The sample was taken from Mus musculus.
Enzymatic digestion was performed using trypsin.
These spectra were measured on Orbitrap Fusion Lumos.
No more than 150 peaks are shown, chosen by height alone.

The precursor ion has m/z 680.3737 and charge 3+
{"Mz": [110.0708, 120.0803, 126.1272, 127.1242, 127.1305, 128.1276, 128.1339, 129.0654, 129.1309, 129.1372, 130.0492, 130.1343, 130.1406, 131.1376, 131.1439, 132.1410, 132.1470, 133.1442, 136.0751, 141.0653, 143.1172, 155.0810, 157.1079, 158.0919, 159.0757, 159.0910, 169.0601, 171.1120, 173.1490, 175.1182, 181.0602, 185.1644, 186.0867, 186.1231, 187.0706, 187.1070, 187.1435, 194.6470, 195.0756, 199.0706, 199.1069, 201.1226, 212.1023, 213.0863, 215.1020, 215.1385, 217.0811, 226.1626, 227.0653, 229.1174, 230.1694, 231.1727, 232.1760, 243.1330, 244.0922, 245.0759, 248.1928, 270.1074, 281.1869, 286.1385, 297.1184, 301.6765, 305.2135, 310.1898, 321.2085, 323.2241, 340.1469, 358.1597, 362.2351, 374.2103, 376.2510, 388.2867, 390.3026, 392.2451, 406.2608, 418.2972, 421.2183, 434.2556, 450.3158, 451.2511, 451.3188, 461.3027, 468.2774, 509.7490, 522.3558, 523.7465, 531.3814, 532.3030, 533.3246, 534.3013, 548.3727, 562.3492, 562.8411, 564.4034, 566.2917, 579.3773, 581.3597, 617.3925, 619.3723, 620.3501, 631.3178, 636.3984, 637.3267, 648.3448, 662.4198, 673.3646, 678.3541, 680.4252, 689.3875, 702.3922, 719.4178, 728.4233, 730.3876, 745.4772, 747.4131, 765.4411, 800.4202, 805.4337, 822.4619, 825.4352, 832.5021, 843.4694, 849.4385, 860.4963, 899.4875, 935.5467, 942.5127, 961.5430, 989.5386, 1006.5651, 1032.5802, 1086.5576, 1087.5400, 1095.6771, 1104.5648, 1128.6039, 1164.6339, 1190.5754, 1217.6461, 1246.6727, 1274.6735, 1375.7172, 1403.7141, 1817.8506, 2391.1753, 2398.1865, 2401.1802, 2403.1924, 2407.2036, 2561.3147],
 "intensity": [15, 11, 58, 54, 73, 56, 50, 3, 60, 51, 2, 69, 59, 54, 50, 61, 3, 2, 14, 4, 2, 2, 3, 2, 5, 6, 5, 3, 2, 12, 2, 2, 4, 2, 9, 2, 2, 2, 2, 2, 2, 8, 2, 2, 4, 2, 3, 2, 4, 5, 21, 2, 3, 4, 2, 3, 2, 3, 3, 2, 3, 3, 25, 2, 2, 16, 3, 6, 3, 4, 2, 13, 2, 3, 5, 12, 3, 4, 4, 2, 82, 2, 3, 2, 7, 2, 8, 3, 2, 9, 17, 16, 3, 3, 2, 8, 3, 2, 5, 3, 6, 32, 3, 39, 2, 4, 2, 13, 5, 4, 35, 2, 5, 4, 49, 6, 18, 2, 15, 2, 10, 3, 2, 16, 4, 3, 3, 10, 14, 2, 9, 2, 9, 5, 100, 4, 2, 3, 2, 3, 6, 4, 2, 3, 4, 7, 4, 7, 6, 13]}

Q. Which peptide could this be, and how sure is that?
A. RYTLNVLEDLGEGQK(+304.21), firm, 99%

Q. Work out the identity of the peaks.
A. 126.1272 (reporter ion), 127.1242 (reporter ion), 127.1305 (reporter ion), 128.1276 (reporter ion), 128.1339 (reporter ion), 129.1309 (reporter ion), 129.1372 (reporter ion), 130.1343 (reporter ion), 130.1406 (reporter ion), 131.1376 (reporter ion), 131.1439 (reporter ion), 132.1410 (reporter ion), 132.1470 (reporter ion), 133.1442 (reporter ion), 136.0751 (imm. Y), 143.1172 (LG-CO internal), 158.0919 (GQ-CO internal), 159.0757 (GE-CO internal), 169.0601 (GE-H2O internal), 171.1120 (LG internal), 186.0867 (GQ internal), 187.0706 (GE internal), 187.1435 (TL-CO internal), 201.1226 (DL-CO internal), 215.1385 (TL internal), 217.0811 (ED-CO internal), 226.1626 (y1²⁺), 227.0653 (ED-H2O internal), 229.1174 (DL internal), 243.1330 (LE internal), 244.0922 (GEG internal), 245.0759 (ED internal), 286.1385 (DLG internal), 305.2135 (cleaved tag), 310.1898 (y3-NH3²⁺), 340.1469 (LED-H2O internal), 358.1597 (LED internal), 374.2103 (b6²⁺), 421.2183 (b3), 451.3188 (y1), 468.2774 (y6²⁺), 534.3013 (b4), 562.3492 (y2-NH3), 579.3773 (y2), 619.3723 (y3-NH3), 620.3501 (a5), 631.3178 (b5-NH3), 636.3984 (y3), 648.3448 (b5), 719.4178 (a6), 730.3876 (b6-NH3), 747.4131 (b6), 765.4411 (y4), 805.4337 (y5-NH3), 822.4619 (y5), 832.5021 (a7), 843.4694 (b7-NH3), 860.4963 (b7), 935.5467 (y6), 961.5430 (a8), 989.5386 (b8), 1086.5576 (b9-H2O), 1087.5400 (b9-NH3), 1104.5648 (b9), 1217.6461 (b10), 1246.6727 (a11), 1274.6735 (b11), 1375.7172 (a12), 1403.7141 (b12)

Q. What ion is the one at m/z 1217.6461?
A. Peak at m/z 1217.6461, assigned b10: the first 10 residues (RYTLNVLEDL), charge 1+.